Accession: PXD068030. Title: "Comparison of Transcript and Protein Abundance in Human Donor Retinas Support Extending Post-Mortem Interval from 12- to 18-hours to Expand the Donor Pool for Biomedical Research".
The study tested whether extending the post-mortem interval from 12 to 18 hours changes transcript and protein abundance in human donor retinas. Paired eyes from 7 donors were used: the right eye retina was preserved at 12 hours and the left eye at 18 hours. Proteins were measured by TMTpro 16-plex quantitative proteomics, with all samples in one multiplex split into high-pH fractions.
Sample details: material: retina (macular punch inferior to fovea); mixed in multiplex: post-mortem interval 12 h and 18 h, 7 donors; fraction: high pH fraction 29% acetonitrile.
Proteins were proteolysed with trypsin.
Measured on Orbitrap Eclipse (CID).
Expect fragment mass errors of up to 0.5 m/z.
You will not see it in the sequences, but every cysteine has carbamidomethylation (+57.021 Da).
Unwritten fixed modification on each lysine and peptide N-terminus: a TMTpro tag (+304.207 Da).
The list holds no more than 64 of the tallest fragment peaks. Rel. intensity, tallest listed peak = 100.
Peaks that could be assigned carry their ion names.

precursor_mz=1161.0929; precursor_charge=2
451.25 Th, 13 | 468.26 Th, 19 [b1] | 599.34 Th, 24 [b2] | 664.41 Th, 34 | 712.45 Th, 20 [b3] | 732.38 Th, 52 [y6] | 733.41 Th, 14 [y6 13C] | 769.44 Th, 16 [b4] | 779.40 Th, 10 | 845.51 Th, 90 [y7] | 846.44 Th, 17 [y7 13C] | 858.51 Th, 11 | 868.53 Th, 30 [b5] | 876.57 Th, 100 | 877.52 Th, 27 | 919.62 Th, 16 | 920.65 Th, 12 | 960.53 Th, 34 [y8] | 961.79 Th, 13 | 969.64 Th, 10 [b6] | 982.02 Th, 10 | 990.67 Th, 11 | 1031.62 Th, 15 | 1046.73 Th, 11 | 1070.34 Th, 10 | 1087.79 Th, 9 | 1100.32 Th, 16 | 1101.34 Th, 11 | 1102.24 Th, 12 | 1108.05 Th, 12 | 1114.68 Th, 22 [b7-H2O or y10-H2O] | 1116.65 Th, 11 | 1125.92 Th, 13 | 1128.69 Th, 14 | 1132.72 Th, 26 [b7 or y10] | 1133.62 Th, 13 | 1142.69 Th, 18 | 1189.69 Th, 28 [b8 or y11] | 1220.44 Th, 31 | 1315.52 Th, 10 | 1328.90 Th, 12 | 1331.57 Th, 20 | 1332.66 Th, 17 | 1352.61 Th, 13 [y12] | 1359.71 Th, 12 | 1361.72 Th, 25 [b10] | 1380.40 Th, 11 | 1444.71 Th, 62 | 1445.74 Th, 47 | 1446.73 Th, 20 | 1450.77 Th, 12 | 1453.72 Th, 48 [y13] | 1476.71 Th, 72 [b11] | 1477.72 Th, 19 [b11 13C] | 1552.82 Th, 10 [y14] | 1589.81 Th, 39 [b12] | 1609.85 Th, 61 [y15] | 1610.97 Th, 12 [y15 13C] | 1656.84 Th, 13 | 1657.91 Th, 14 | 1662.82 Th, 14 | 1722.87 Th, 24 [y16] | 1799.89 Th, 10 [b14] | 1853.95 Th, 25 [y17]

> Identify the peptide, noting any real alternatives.
YMIGVTYGGDDIPLSPYR
Confidence in the match: 99%
Could also be: n/a